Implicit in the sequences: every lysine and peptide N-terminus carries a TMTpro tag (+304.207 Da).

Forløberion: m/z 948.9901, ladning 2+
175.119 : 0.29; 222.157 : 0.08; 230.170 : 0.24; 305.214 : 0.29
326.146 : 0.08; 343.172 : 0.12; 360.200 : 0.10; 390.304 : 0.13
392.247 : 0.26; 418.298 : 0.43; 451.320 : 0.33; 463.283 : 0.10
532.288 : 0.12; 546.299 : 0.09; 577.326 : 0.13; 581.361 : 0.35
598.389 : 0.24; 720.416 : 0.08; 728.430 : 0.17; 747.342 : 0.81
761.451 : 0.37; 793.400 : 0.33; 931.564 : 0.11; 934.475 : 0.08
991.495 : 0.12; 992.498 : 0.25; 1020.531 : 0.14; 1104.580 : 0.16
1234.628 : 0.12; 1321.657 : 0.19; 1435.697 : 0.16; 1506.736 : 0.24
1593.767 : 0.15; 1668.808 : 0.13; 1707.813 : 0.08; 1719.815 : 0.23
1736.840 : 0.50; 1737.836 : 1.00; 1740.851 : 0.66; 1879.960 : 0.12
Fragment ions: 747.342 is y6-NH3, 793.400 is b5, 305.214 is tag ion, 175.119 is y1, 392.247 is b1, 1104.580 is y10, 1020.531 is b8, 577.326 is b3, 991.495 is y9, 343.172 is y3-NH3, 463.283 is b2, 360.200 is y3, 546.299 is y5, 934.475 is y8
Peptide: SANSELGGIW[Dioxidation]SVGQR
Est. probability: 0.90
PTMs: dioxidation on W10 | Chemical formula: C74[13C]7H130N22[15N]2O28 | Theoretical neutral mass: 1895.9662 Da | Error: -0.3 ppm | Bond coverage: 10 of 14 | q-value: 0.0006 | From protein: COP9 signalosome complex subunit 8 (Cops8, Q8VBV7) | Protein's organism: Mus musculus | Order not shown by the fragments: S4-E5, I9-W10, S11-V12, G13-Q14

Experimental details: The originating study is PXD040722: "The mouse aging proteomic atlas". The sample analysed here came from Mus musculus. Recorded for this sample: strain: C57BL/6J; genotype: wild type; mixed in run: ages 6, 15, 24 and 30 months. The proteins were cleaved with trypsin. The measurements were made on Orbitrap Fusion Lumos.